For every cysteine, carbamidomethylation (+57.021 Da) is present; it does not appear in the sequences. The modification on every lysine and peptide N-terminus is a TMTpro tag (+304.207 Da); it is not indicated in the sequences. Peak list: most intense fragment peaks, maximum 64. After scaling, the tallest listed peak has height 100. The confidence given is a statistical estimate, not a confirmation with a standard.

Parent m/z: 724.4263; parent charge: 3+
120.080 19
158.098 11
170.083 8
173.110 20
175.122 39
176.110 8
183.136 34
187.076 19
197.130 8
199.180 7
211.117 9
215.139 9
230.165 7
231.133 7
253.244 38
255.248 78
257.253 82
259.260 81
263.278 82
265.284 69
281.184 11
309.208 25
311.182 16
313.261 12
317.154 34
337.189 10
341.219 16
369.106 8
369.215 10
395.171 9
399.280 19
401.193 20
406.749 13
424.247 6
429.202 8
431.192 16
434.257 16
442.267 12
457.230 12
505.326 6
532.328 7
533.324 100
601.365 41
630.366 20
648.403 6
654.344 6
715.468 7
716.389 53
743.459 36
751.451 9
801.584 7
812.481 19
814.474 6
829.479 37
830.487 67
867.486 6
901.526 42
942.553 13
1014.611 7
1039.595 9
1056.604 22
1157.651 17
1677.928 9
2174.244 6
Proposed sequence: EVPLSALTNILDAELIR
Assignment confidence: 99%
Modified residues: only the fixed ones
Formula: C91[13C]7H168N22[15N]2O30
Calculated monoisotopic mass: 2170.2534 Da
Matched intensity: 40%
Bonds covered: 13 of 16
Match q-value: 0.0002
Measured neutral mass: 2170.257 Da
Order not shown by the fragments: A13-I16
Annotation:
m/z 175.122: y1
m/z 601.365: y5
m/z 716.389: y6
m/z 829.479: y7
m/z 942.553: y8
m/z 1056.604: y9
m/z 1157.651: y10
m/z 434.257: b1
m/z 533.324: b2
m/z 630.366: b3
m/z 743.459: b4
m/z 830.487: b5
m/z 901.526: b6
m/z 1014.611: b7
m/z 812.481: b5-H2O
m/z 505.326: a2
m/z 715.468: a4
m/z 341.219: internal NIL
m/z 369.215: internal PLSA
m/z 442.267: internal LTNI

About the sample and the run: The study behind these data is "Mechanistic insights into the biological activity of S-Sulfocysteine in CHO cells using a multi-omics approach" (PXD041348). The sample under study is from Cricetulus griseus. Experimental condition: run type: fraction series; strain: CHO-K1 GS; material: cells; extract: tryptic peptides, high pH reversed-phase fraction; fraction: fraction 3. Protease for the digest: trypsin. MS instrument: timsTOF Pro.